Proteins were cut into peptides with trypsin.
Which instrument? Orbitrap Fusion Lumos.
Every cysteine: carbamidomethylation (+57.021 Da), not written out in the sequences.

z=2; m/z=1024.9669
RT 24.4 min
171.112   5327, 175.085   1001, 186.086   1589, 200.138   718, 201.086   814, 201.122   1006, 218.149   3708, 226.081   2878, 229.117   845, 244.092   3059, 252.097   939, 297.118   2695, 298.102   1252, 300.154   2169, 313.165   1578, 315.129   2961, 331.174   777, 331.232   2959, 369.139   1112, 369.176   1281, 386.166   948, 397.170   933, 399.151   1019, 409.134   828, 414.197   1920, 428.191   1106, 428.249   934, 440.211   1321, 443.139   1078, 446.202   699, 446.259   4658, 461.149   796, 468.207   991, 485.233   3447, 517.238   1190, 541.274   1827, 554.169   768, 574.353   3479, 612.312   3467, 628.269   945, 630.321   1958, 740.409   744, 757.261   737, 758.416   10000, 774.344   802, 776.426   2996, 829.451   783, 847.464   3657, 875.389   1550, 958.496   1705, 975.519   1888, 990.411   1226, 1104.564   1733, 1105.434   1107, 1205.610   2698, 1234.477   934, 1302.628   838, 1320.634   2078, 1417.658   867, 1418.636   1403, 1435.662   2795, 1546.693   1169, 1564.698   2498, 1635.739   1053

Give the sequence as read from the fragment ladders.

The uncharged mass of the precursor at m/z 1024.9669 (2+) is 2047.919 Da.

y ladder from the C-terminus, baseline water + proton = 19.018:
y2 218.149: +199.131 = a gap (could be A + K, in either order)
y3 331.232: +113.083 = L/I
y4 446.259: +115.027 = D
y5 574.353: +128.094 = K
y? 776.426: +202.073 = a gap (could be A + M, or D + S, in either order)
y? 847.464: +71.038 = A
y? 975.519: +128.055 = Q
y? 1104.564: +129.045 = E
y? 1205.610: +101.046 = T
y? 1320.634: +115.024 = D
y? 1435.662: +115.028 = D
y? 1564.698: +129.036 = E
y? 1635.739: +71.041 = A
Delta mass, final y ion to intact peptide (MH+): 413.19 = a gap, not read here

Stepping through the b ions from the N-terminus, beginning from a proton (1.007):
b2 171.112: +170.105 = a gap (could be A + V, or G + L/I, in either order)
b3 300.154: +129.042 = E
b4 414.197: +114.043 = N
b5 485.233: +71.036 = A

These singly charged ions give only part of the sequence: [gap 170.105]ENAEDDTEQA[gap 202.073]KDL[gap 199.131]. I and L are not distinguished.

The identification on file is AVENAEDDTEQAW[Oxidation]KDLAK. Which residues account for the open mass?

AV weighs 170.106, for the gap of 170.105.
W[Oxidation] weighs 202.074, for the gap of 202.073.
AK weighs 199.132, for the gap of 199.131.
The whole peptide comes to 2047.933 Da, against 2047.919 measured.

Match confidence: 0.90
Fragment ions: [(758.416, "y6-H2O"), (171.112, "b2"), (446.259, "y4"), (218.149, "y2"), (847.464, "y7"), (574.353, "y5"), (485.233, "b5"), (244.092, "internal-EN"), (776.426, "y6"), (315.129, "internal-ENA"), (331.232, "y3"), (226.081, "internal-EN-H2O"), (1435.662, "y12"), (1205.610, "y10"), (297.118, "internal-ENA-H2O"), (1564.698, "y13"), (300.154, "b3"), (1320.634, "y11"), (414.197, "b4"), (975.519, "y8"), (1104.564, "y9"), (958.496, "y8-NH3"), (186.086, "internal-NA"), (875.389, "y15^2"), (1418.636, "y12-NH3"), (517.238, "internal-AW[Oxidation]KD"), (1546.693, "y13-H2O"), (1635.739, "y14"), (201.122, "y2-NH3"), (468.207, "b5-NH3"), (428.249, "y4-H2O"), (397.170, "b4-NH3"), (1417.658, "y12-H2O"), (229.117, "internal-VE"), (1302.628, "y11-H2O"), (201.086, "internal-AE"), (774.344, "y13-NH3^2"), (461.149, "internal-EDDT"), (829.451, "y7-H2O"), (331.174, "internal-W[Oxidation]K"), (200.138, "y2-H2O"), (446.202, "internal-W[Oxidation]KD")]